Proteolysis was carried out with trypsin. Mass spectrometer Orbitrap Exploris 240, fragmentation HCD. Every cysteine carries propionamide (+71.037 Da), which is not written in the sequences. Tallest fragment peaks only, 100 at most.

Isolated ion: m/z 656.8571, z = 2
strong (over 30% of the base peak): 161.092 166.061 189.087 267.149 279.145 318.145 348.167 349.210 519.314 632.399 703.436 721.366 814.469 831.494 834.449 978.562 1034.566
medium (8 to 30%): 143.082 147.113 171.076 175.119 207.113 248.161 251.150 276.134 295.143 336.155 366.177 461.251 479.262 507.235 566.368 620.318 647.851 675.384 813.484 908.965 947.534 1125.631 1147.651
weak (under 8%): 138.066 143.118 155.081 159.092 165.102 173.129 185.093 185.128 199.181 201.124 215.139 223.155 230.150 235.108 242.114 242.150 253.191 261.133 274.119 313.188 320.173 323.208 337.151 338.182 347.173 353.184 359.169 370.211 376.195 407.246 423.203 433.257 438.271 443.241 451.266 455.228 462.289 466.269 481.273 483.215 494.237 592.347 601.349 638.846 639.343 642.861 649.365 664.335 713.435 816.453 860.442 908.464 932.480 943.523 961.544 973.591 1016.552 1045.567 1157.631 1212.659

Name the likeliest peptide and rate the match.
[+27.9949]-HLSLLTIMSNR, 0.85

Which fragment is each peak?
138.066 a1 | 166.061 b1 | 173.129 internal-LS-CO | 175.119 y1 | 201.124 internal-LS | 215.139 internal-LT | 251.150 a2 | 261.133 b2-H2O | 279.145 b2 | 338.182 a3 | 348.167 b3-H2O | 359.169 y3-NH3 | 366.177 b3 | 376.195 y3 | 451.266 a4 | 461.251 b4-H2O | 479.262 b4 | 507.235 y4 | 592.347 b5 | 620.318 y5 | 647.851 parent-H2O²⁺ | 675.384 b6-H2O | 721.366 y6 | 834.449 y7 | 947.534 y8 | 1016.552 y9-H2O | 1034.566 y9 | 1147.651 y10

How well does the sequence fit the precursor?
A theoretical m/z of 656.8557 puts the error at +2.1 ppm.